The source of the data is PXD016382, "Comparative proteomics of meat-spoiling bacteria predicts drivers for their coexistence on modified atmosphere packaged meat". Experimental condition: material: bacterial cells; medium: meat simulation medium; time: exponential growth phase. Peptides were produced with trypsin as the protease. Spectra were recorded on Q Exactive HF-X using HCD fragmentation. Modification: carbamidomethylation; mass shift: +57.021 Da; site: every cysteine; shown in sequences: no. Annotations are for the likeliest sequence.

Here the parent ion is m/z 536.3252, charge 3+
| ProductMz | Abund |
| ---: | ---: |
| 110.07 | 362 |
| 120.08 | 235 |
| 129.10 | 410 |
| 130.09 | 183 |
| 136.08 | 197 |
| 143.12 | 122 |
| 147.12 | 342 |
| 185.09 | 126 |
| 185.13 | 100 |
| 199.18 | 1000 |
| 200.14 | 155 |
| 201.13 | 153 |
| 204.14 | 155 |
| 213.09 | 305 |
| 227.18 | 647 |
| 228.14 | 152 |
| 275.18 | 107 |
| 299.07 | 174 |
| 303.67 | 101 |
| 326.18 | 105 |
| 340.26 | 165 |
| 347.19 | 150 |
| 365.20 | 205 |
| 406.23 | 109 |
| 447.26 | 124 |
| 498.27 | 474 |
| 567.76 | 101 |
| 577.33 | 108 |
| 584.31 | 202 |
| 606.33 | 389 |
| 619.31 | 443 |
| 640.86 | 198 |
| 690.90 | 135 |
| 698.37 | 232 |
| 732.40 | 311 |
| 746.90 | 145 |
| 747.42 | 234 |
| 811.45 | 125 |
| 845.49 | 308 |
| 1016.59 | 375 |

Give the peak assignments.
110.07: H immonium; 129.10: y1-H2O; 130.09: y1-NH3; 136.08: Y immonium; 147.12: y1; 185.09: int PS; 199.18: a2; 200.14: int IN-CO; 201.13: int SL; 204.14: y2; 227.18: b2; 228.14: int IN; 275.18: y3; 303.67: y6++; 365.20: int NIH; 577.33: y11++; 606.33: y6; 690.90: y13++; 1016.59: y10

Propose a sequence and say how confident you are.
1. IINIHPSLLPAYAGK (confidence 99%)

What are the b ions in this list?
b2.

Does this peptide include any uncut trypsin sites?
Missed cleavages: none.

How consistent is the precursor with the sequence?
The error is +18.3 ppm relative to the theoretical m/z of 536.3154.

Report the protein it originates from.
Phosphoribosylglycinamide formyltransferase (purN, A0A1D2LXG0, Brochothrix thermosphacta), residues 104 to 118.